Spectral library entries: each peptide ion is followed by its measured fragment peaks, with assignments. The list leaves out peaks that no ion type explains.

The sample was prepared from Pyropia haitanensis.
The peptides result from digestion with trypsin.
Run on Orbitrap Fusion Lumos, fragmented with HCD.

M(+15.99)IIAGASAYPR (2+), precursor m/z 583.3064
(136.075 | 32.8) [imm(Y)]
(175.120 | 11.3) [y1]
(233.131 | 73.4) [a2]
(261.126 | 27.9) [b2]
(272.171 | 25.6) [y2]
(374.214 | 20.6) [b3]
(721.364 | 40.9) [y7]
(792.404 | 100.0) [y8]
(905.485 | 80.4) [y9]
Confidence in the match: firm